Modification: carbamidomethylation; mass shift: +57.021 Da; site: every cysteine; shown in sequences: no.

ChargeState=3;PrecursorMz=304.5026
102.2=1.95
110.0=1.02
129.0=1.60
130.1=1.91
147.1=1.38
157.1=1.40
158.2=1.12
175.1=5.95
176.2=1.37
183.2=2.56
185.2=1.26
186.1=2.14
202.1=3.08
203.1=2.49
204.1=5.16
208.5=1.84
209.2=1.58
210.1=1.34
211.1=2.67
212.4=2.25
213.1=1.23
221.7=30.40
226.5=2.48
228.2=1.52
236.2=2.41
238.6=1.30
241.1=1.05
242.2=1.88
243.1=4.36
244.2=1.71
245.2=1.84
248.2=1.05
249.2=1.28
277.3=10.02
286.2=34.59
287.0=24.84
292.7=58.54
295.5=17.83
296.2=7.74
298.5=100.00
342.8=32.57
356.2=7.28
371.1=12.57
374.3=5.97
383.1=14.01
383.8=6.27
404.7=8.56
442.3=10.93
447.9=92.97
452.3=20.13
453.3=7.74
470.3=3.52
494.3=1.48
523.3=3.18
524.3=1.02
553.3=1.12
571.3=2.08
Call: QVIEASHK
Match confidence: very high, 98%
Molecular formula: C39H66N12O13
Theoretical neutral mass: 910.4872 Da
Matched intensity: 48%
Bond coverage: 5 of 7
Neutral mass: 910.486 Da
Peak labels:
m/z 186.1: y3++
m/z 211.1: b2-NH3
m/z 221.7: y4++
m/z 277.3: y5-H2O++
m/z 286.2: y5++
m/z 298.5: prec-H2O+++
m/z 342.8: y6++
m/z 371.1: y3
m/z 383.1: b7++
m/z 442.3: y4
m/z 452.3: b4-H2O
m/z 470.3: b4
m/z 523.3: b5-H2O
m/z 524.3: b5-H2O iso1
m/z 571.3: y5

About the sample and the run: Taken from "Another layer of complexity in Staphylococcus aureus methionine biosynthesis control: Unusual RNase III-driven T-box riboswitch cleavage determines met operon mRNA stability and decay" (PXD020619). Taxonomy: Staphylococcus aureus subsp. aureus str. Newman. The sample: strain: Newman; material: cells; medium: chemically defined medium without methionine; treatment: methionine addition after methionine deprivation; dose: 10 mM methionine. Protease: trypsin. Fragment masses are of low resolution, good to about 0.5 m/z.